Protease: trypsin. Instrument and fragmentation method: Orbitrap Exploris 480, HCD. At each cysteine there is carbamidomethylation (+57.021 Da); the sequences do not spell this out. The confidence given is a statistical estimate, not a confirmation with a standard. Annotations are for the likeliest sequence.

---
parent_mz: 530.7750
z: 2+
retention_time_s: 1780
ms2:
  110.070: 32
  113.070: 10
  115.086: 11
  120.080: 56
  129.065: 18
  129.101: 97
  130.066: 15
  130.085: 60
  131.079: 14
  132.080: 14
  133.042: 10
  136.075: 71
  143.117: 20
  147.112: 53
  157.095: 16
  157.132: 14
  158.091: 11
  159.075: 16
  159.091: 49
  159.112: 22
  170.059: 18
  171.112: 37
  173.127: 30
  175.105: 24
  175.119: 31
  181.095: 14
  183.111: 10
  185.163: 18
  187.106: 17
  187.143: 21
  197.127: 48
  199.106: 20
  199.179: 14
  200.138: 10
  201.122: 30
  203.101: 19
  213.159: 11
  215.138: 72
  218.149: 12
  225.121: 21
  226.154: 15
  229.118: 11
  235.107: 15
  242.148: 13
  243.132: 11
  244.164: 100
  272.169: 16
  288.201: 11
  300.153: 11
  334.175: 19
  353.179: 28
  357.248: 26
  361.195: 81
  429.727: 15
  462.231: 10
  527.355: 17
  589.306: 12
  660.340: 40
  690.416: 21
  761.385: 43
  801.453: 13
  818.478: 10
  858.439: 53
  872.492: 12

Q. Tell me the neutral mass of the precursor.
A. Multiplying (m/z − 1.00728) by 2 gives a neutral mass of 1059.535 Da.

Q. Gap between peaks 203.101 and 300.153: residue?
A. With a residue mass of 97.053, proline (P) matches the gap of 97.052.

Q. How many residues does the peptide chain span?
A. 9 residues in total.

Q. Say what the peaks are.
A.
  175.119 y1 +R
  361.195 y2 +W
  589.306 y4 +LD
  660.340 y5 +A
  761.385 y6 +T
  858.439 y7 +P
  429.727 y7^2+
  203.101 b2 +TT
  300.153 b3 +P
  158.091 y1-NH3
  175.105 a2
  159.091 imm. W

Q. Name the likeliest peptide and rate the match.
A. TTPTALDWR (prob. 99%)

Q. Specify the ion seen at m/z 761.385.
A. That's y6 at m/z 761.385, in other words the last 6 residues (TALDWR), charge 1+.